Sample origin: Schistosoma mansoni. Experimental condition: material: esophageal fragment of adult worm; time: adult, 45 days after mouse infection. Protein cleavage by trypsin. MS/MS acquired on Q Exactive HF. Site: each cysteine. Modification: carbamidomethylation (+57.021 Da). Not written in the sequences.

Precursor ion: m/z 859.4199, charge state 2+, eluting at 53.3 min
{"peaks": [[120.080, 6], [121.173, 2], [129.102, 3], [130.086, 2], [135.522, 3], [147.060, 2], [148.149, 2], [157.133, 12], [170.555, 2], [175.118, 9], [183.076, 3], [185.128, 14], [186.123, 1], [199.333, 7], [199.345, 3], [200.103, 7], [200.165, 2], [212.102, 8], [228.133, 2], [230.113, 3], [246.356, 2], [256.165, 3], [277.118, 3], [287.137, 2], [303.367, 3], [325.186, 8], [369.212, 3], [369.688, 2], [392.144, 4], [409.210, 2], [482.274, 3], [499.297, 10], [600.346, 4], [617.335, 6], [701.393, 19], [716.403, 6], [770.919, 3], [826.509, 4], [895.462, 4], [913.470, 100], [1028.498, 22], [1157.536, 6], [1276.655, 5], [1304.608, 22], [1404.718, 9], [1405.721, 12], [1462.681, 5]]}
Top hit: ALASAFEDPDTTPNLR
Confidence: secure, 99%
Formula: C74H116N20O27 | Bonds covered: 10 of 15 | Protein match: Putative ran gtpase-activating protein (G4VD08) | Residues: 274-289 | Protein's organism: Schistosoma mansoni | Order not shown by the fragments: A1-L2, S4-A5, P9-D10, P13-L15
Peaks accounted for: 913.470 = y8+ | 1028.498 = y9+ | 1304.608 = y11+ | 701.393 = y6+ | 185.128 = b2+ | 157.133 = a2+ | 499.297 = y4+ | 175.118 = y1+ | 212.102 = internal PN | 325.186 = b4-H2O+ | 120.080 = immonium F | 1157.536 = y10+ | 1462.681 = y13+ | 600.346 = y5+ | 895.462 = y8-H2O+ | 392.144 = internal FED | 256.165 = b3+ | 482.274 = y4-NH3+ | 277.118 = internal FE | 230.113 = internal ASA | 228.133 = internal NL